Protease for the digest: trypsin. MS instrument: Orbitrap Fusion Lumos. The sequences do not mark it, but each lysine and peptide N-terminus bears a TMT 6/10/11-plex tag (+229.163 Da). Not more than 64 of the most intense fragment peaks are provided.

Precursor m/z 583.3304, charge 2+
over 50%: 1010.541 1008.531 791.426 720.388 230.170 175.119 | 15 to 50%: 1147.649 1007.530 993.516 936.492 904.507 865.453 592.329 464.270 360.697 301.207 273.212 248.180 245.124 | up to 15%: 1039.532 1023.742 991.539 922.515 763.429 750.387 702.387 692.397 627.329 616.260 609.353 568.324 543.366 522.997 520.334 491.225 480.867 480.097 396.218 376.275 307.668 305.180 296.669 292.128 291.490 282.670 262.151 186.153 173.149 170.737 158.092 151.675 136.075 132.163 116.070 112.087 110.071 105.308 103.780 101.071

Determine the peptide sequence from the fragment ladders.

The 2+ precursor ion, m/z 583.3304, has neutral mass 1164.646 Da.

y ions: C-terminus first, starting mass water plus a proton (19.018):
y1 175.119: +156.101 = R
y2 262.151: +87.032 = S
y 702.387: +440.236 = an unassigned stretch
y 865.453: +163.066 = Y
End of the y ladder to MH+: 300.20 = A with the terminal +229.16

b series, read from the N-terminus, starting from a proton (1.007):
b1 301.207: +300.200 = A with the terminal +229.16
b2 464.270: +163.063 = Y
b3 592.329: +128.059 = Q
b4 720.388: +128.059 = Q
b5 791.426: +71.038 = A
b6 904.507: +113.081 = L/I
b7 991.539: +87.032 = S
Gap between the last b ion and the whole peptide (MH+, less water): 156.10 = R

The matching sequence is AYQQALSR, which has a calculated mass of 1164.645 Da. Caveat: nothing in these steps tells L from I.

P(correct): 99%
Peak labels: 230.170 tag ion | 791.426 b5 | 175.119 y1 | 720.388 b4 | 592.329 b3 | 865.453 y7 | 464.270 b2 | 301.207 b1 | 273.212 a1 | 245.124 y2-NH3 | 904.507 b6 | 763.429 a5 | 991.539 b7 | 158.092 y1-NH3 | 262.151 y2 | 692.397 a4 | 136.075 imm(Y) | 702.387 y6 | 101.071 imm(Q) | 491.225 int(YQQA) | 112.087 imm(R-NH3)